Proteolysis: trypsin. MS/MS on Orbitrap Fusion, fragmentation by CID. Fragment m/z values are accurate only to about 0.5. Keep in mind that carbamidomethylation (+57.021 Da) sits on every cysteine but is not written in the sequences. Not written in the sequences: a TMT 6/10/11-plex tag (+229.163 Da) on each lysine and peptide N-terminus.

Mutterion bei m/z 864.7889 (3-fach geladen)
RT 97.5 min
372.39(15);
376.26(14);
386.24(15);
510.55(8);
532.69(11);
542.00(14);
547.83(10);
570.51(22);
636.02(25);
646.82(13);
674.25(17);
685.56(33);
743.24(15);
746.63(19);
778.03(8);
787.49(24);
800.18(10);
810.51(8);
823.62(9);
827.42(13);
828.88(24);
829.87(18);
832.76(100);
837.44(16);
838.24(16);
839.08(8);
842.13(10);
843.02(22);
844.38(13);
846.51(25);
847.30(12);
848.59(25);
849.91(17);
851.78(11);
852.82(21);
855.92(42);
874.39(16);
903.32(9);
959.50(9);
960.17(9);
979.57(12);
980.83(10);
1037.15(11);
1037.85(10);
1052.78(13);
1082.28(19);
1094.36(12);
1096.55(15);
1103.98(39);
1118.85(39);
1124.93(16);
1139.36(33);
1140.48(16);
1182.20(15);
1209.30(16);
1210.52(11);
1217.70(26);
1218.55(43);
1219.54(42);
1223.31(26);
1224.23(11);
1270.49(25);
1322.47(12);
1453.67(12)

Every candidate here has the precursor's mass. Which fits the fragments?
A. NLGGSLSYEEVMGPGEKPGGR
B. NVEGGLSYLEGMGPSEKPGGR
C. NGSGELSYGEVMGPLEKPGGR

C fits best. Matched ions (b and y): 7 for A, 7 for B and 26 for C.

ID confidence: very high, 99%
What each peak is: 636.02 (y(10)++); 674.25 (b(5)); 685.56 (y(11)++); 743.24 (y(5)); 874.39 (b(7)); 903.32 (y(15)++); 960.17 (y(16)++); 1037.15 (b(8)); 1052.78 (y(18)++); 1082.28 (y(8)); 1094.36 (b(9)); 1096.55 (y(19)++); 1103.98 (b(17)++); 1124.93 (y(20)++); 1139.36 (y(9)); 1140.48 (y(9) isotope); 1209.30 (b(20)++); 1223.31 (b(10)); 1224.23 (b(10) isotope); 1270.49 (y(10)); 1322.47 (b(11)); 1453.67 (b(12))